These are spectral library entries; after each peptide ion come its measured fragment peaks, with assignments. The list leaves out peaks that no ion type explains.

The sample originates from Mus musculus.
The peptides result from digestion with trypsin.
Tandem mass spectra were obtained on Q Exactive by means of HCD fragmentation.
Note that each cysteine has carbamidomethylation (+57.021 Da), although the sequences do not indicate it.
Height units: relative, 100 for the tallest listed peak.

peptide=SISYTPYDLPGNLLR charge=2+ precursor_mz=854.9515
• 136.076 → 10 imm. Y
• 173.129 → 12 a2+
• 175.120 → 8 y1+
• 201.124 → 7 b2+
• 251.101 → 6 int. SY
• 288.154 → 6 b3+
• 534.258 → 9 b5-H2O+
• 579.322 → 9 y10++
• 669.405 → 28 y6+
• 782.482 → 26 y7+
• 1157.636 → 100 y10+
• 1258.681 → 13 y11+
Estimated confidence: high

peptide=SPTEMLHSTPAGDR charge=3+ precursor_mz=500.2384
• 110.072 → 88 imm. H
• 129.066 → 10 int. AG
• 157.097 → 67 a2+
• 175.119 → 46 y1+
• 185.092 → 39 b2+
• 203.103 → 12 int. TE-CO
• 225.099 → 9 int. HS
• 231.098 → 28 int. TE
• 258.131 → 24 y5++
• 362.137 → 14 int. TEM
• 389.681 → 13 b7-H2O++
• 398.686 → 14 b7++
• 411.698 → 13 y8-H2O++
• 418.204 → 19 y4+
• 420.702 → 30 y8++
• 471.223 → 13 y13+++
• 515.258 → 100 y5+
• 572.278 → 12 int. PTEML
• 607.287 → 13 y11++
• 616.305 → 29 y6+
• 648.801 → 13 y12-H2O++
• 657.810 → 37 y12++
• 703.338 → 71 y7+
• 840.392 → 32 y8+
Estimated confidence: high